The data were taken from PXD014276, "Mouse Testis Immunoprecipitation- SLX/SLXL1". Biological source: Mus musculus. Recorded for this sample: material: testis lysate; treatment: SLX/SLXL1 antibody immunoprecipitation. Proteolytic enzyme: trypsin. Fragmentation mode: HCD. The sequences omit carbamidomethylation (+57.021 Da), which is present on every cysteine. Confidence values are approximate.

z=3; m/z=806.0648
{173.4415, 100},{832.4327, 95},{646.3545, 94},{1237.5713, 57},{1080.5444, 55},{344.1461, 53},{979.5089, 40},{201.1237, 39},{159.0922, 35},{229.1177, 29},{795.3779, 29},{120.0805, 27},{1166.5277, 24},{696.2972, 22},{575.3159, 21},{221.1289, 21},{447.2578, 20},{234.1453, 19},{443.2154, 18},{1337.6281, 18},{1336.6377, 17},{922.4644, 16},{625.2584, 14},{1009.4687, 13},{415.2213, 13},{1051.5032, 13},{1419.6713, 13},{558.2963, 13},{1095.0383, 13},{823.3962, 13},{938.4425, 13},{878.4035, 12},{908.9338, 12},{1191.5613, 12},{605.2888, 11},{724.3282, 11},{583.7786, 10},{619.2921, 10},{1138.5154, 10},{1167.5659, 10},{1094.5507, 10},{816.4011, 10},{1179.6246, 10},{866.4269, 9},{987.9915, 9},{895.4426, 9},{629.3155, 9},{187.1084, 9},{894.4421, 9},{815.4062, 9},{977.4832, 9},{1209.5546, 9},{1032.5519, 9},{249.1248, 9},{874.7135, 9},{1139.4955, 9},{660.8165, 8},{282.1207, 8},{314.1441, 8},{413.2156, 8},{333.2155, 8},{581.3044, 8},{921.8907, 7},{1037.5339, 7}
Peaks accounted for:
120.0805 → imm F
159.0922 → imm W
187.1084 → internal VS
201.1237 → a2
221.1289 → internal TF-CO
229.1177 → b2
234.1453 → y2
249.1248 → internal TF
282.1207 → internal GSH
314.1441 → internal AQN
333.2155 → y3
344.1461 → b3
413.2156 → internal AQNV
415.2213 → a4
443.2154 → b4
447.2578 → y4
558.2963 → y5-NH3
575.3159 → y5
583.7786 → b11^2
619.2921 → b12^2
646.3545 → y6
815.4062 → y7-NH3
823.3962 → b8
832.4327 → y7
922.4644 → b9
979.5089 → y8
1051.5032 → b10
1080.5444 → y9
1094.5507 → y20^2
1166.5277 → b11
1179.6246 → y10
1237.5713 → b12
1336.6377 → b13
1419.6713 → b14-H2O
Proposed peptides: {"VEDVVGSHVEDAVTFWAQNVSK": "near certain"}
Chemical formula: C107H162N28O36 | Mass error: +0.8 ppm | Precursor neutral mass: 2415.173 Da | Residues the ladder does not order: V1-E2, V5-H8, S21-K22